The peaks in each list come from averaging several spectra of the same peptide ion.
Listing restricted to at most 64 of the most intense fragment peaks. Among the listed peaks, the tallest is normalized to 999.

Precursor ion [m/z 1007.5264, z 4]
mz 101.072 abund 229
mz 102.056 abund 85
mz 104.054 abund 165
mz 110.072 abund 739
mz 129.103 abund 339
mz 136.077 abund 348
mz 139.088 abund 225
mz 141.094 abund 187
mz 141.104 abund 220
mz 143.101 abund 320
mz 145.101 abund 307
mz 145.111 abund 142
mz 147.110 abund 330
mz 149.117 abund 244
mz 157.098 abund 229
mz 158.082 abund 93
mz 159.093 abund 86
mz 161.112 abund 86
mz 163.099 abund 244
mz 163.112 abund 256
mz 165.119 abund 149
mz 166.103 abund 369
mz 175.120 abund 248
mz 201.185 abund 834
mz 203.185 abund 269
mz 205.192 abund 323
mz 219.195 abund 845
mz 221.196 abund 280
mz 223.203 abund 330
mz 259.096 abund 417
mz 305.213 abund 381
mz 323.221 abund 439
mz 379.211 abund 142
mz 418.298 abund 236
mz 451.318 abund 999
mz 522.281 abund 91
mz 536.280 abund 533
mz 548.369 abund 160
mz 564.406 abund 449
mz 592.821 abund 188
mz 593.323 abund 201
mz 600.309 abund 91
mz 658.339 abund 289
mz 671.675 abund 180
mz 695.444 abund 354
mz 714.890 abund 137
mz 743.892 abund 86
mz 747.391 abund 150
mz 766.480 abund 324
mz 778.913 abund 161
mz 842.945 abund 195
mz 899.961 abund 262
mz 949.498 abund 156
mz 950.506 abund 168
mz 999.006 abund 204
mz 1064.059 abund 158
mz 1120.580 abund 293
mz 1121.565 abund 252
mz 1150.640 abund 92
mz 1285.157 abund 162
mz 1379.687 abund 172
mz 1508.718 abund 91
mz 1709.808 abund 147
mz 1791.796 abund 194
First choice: [iTRAQ8plex]-REAEGSHIMLGAQNVDLNLSGAFTGETSAAMLK[iTRAQ8plex], probability 0.90
Modifications: an iTRAQ 8-plex tag on the N-terminus and an iTRAQ 8-plex tag on K33
Elemental formula: C158[13C]14H284N48[15N]2O56S2
Monoisotopic mass: 4026.0764 Da
Cleavages seen: 14 of 32
From protein: Triosephosphate isomerase (tpiA, P0A858)
Organism: Escherichia coli
Residues the ladder does not order: R1-H7, G11-A12, L17-N18, L19-A29
Ion assignments: 451.318 is y1+, 110.072 is Imm-H, 536.280 is b7++, 564.406 is y2+, 305.213 is whole tag, 695.444 is y3+, 766.480 is y4+, 1120.580 is b18++, 658.339 is b9++, 899.961 is b14++, 101.072 is Imm-Q, 593.323 is b8++ 13C, 842.945 is b13++, 592.821 is b8++, 671.675 is b16+++, 104.054 is Imm-M, 778.913 is b12++, 949.498 is b15++, 747.391 is b18+++, 714.890 is b10++, 600.309 is b14+++, 102.056 is Imm-E

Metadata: Origin (species): Escherichia coli. The fragmentation method was HCD.